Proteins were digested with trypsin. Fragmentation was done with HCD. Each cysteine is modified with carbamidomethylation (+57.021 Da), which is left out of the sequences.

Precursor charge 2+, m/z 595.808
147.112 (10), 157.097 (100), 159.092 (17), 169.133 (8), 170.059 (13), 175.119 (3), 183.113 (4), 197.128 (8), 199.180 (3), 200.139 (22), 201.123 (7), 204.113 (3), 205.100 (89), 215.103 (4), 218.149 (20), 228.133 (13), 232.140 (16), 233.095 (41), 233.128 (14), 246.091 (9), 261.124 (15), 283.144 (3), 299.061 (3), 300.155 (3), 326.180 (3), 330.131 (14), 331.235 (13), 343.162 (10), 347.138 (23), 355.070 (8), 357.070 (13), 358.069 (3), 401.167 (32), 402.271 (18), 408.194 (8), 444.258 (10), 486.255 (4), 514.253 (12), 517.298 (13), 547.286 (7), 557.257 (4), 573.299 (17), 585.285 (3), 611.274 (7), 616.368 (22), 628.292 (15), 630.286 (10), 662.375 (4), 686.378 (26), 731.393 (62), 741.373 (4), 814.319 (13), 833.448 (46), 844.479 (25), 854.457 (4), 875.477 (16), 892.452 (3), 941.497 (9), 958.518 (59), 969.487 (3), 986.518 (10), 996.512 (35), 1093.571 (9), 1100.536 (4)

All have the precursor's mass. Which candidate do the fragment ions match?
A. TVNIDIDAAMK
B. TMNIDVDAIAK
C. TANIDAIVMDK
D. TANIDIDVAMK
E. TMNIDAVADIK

Option B. Matched b and y ions: 2 for A, 11 for B, 1 for C, 1 for D and 7 for E.

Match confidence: confident
Matched peaks: 205.100 a2, 731.393 y7, 958.518 y9, 233.095 b2, 401.167 internal DVDA, 844.479 y8, 347.138 b3, 200.139 y2-H2O, 616.368 y6, 218.149 y2, 402.271 y4, 330.131 internal DVD, 331.235 y3, 517.298 y5, 147.112 y1, 343.162 internal NID, 941.497 y9-NH3, 201.123 y2-NH3, 300.155 internal DAI